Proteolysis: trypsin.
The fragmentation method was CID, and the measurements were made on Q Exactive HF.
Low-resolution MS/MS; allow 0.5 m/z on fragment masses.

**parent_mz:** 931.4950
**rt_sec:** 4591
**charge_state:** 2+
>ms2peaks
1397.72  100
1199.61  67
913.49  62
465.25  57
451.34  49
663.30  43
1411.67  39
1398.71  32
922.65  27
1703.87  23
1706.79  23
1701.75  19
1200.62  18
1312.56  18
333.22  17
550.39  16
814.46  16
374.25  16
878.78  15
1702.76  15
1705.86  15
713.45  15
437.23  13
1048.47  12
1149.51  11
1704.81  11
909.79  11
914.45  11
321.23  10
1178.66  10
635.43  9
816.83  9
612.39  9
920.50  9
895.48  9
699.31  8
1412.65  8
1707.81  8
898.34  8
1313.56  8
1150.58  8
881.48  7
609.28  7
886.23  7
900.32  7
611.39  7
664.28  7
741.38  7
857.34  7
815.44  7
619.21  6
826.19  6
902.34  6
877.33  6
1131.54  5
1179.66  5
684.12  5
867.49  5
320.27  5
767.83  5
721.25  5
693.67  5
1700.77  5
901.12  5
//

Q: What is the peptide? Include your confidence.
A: [TMTpro]-C[Carbamidomethyl]PTPC[Carbamidomethyl]QTYVK[TMTpro], probability 99%

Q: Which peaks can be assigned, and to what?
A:
- 1397.72: y9
- 1199.61: y7
- 465.25: b1
- 451.34: y1
- 663.30: b3
- 1411.67: b9
- 1398.71: y9+i
- 922.65: p-H2O^2
- 1200.62: y7+i
- 1312.56: b8
- 550.39: y2
- 814.46: y4
- 713.45: y3
- 437.23: a1
- 1048.47: b6
- 1149.51: b7
- 635.43: a3
- 920.50: b5
- 699.31: y9^2
- 1412.65: b9+i
- 1313.56: b8+i
- 1150.58: b7+i
- 664.28: b3+i
- 815.44: y4+i
- 902.34: b5-H2O
- 1131.54: b7-H2O

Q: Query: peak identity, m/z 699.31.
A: The peak at m/z 699.31 belongs to y9^2, i.e. the last 9 residues (PTPCQTYVK), charge 2+.